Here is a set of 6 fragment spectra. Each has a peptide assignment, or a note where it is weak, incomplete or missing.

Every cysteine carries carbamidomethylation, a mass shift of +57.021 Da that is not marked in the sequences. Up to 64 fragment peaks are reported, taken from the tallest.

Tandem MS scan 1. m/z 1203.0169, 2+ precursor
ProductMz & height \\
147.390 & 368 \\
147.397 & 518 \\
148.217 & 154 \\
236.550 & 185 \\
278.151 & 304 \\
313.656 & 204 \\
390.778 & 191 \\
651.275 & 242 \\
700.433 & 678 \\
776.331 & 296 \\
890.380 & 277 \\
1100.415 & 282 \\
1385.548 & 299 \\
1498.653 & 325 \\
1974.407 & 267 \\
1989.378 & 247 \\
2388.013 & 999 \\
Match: QVAENNHNLGIDCMGTGSNDMK (60%)
Precursor neutral mass: 2404.019 Da
Peaks accounted for: y2 278.151, y6 651.275, b7-NH3 776.331, b8-NH3 890.380, y10 1100.415, y13 1385.548

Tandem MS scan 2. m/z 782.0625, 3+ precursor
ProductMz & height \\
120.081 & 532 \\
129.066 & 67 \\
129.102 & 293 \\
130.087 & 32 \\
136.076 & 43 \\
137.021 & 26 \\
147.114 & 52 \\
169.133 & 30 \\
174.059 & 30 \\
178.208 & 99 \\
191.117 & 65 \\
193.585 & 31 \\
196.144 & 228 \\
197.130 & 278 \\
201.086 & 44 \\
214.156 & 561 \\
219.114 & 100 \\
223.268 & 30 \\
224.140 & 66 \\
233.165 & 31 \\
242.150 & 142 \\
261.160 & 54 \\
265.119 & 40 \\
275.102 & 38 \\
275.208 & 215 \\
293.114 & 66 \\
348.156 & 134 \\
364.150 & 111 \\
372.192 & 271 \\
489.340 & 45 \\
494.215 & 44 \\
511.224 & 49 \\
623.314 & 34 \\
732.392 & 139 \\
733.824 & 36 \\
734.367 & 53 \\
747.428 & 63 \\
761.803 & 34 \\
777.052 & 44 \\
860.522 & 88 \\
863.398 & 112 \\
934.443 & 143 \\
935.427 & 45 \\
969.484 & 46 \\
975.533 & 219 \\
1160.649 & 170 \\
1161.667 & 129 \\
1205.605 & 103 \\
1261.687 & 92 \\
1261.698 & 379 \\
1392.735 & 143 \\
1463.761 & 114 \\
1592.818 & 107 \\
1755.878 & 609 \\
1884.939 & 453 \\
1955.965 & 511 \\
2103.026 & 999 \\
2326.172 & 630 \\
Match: QIFAEYEAMTGKDIEETIKK (99%)
Formula: C104H166N24O35S | Mass error: -0.5 ppm | Matched intensity: 78% | Backbone bonds with an ion: 15 of 19 | Source protein: Annexin (LOC113499683, A0A7E5W5V9) | Protein's organism: Trichoplusia ni | Precursor neutral mass: 2343.166 Da | Residues the ladder does not order: Q1-I2, G11-K12, T17-I18
Peaks accounted for: immonium F 120.081, y1-H2O 129.102, y1-NH3 130.087, immonium Y 136.076, y1 147.114, internal FA-CO 191.117, internal AE 201.086, a2 214.156, internal FA 219.114, b2-H2O 224.140, internal IF-CO 233.165, b2 242.150, internal IF 261.160, internal EY-CO 265.119, internal EY-H2O 275.102, y2 275.208, internal EY 293.114, internal FAE 348.156, internal AEY 364.150, b3-NH3 372.192, y4 489.340, y13²⁺ 732.392, b13-H2O²⁺ 733.824, y6 747.428, y7 860.522, b7-H2O 863.398, b8-H2O 934.443, b8-NH3 935.427, y17-H2O²⁺ 969.484, y8 975.533, y10 1160.649, y11 1261.698, y12 1392.735, y13 1463.761, y14 1592.818, y15 1755.878, y16 1884.939, y17 1955.965, y18 2103.026

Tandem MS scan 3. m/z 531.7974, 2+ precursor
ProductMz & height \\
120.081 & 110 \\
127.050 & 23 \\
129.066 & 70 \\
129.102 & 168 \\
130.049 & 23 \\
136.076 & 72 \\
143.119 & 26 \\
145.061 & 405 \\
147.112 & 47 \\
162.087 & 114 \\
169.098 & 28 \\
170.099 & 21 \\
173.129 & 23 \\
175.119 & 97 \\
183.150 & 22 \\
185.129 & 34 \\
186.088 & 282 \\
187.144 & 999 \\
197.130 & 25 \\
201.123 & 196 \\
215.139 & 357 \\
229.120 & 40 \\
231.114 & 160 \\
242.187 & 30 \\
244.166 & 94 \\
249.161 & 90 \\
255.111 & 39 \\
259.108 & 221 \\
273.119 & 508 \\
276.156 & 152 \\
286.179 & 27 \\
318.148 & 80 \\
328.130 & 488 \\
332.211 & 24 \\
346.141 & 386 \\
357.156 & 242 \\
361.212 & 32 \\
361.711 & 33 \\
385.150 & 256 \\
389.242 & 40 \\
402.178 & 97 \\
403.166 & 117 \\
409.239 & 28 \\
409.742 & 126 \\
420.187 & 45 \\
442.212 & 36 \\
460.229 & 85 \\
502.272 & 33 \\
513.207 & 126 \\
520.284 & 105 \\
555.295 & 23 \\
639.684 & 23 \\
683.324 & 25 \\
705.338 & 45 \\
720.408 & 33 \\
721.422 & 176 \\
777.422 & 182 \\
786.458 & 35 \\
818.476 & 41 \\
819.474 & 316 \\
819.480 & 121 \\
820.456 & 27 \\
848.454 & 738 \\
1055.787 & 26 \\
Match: TLAGSIMLKE (99%)
Formula: C46H83N11O15S | Mass error: +1.1 ppm | Matched intensity: 31% | Backbone bonds with an ion: 6 of 9 | Source protein: S-methyl-5'-thioadenosine phosphorylase (LOC113499273, A0A7E5W4R3) | Protein's organism: Trichoplusia ni | Precursor neutral mass: 1061.580 Da | Residues the ladder does not order: T1-L2, S5-I6, K9-E10
Peaks accounted for: y1-H2O 130.049, a2 187.144, b2-H2O 197.130, b2 215.139, y2 276.156, b3 286.179, y3 389.242, y4-H2O 502.272, y4 520.284, y6 720.408, y7 777.422, y8 848.454

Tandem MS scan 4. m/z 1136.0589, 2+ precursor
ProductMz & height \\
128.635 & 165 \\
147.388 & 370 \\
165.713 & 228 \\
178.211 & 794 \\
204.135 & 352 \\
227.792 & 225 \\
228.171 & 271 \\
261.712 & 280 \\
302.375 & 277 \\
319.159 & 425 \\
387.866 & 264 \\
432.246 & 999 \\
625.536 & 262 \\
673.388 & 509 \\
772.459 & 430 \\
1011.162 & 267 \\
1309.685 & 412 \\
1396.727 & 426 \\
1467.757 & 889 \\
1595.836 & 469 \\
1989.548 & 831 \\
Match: SNTSSAQQASTSSYVVQIIDGK (90%)
Formula: C94H155N27O38 | Mass error: +0.3 ppm | Matched intensity: 54% | Backbone bonds with an ion: 9 of 21 | Source protein: Titin isoform X1 (LOC113495447, A0A7E5VNR1) | Protein's organism: Trichoplusia ni | Precursor neutral mass: 2270.103 Da | Residues the ladder does not order: S1-Q7, T11-V15, Q17-I18, G21-K22
Peaks accounted for: y2 204.135, y3 319.159, y4 432.246, y6 673.388, y7 772.459, y12 1309.685, y13 1396.727, y14 1467.757, y15 1595.836

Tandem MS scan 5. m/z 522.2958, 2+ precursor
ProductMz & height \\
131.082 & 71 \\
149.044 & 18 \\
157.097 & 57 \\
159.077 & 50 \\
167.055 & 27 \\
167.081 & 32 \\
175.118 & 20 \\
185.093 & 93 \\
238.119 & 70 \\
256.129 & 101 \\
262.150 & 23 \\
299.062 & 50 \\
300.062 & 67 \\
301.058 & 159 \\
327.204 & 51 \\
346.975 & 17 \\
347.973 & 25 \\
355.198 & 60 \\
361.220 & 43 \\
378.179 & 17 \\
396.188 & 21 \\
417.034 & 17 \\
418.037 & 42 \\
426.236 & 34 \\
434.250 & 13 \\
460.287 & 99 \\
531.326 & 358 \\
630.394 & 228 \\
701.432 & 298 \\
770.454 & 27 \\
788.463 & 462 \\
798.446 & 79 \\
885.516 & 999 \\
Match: SAPSAVAVVSR (99%)
Formula: C44H78N14O15 | Mass error: -0.1 ppm | Matched intensity: 84% | Backbone bonds with an ion: 9 of 10 | Source protein: Far upstream element-binding protein 3 isoform X1 (LOC113494229, A0A7E5VJ04) | Protein's organism: Trichoplusia ni | Precursor neutral mass: 1042.577 Da | Residues the ladder does not order: S1-A2
Peaks accounted for: a2 131.082, internal PS-CO 157.097, b2 159.077, internal PS-H2O 167.081, y1 175.118, internal PS 185.093, b3-H2O 238.119, b3 256.129, y2 262.150, internal PSAV 355.198, y3 361.220, b5-H2O 396.188, internal PSAVA 426.236, y4 460.287, y5 531.326, y6 630.394, y7 701.432, y8-H2O 770.454, y8 788.463, y9 885.516

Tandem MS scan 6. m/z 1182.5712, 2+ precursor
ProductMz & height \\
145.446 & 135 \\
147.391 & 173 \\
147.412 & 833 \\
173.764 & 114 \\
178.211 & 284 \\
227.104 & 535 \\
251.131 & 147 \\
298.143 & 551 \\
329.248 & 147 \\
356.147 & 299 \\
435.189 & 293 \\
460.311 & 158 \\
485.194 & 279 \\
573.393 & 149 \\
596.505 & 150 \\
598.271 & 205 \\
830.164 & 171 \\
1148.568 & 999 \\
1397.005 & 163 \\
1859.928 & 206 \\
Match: [Gln->pyro-Glu]-QPPEAPEEELISEDEDLLLSK (60%)
Precursor neutral mass: 2363.128 Da
Peaks accounted for: internal PEE 356.147, b4 435.189, y4 460.311, y5 573.393, internal PEEEL 598.271, y10 1148.568

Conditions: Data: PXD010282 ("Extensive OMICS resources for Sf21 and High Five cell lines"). The study's record names Spodoptera frugiperda and Trichoplusia ni. Digestion enzyme: trypsin. Multiply charged fragments may be listed at their singly charged m/z, since the data were charge-deconvoluted.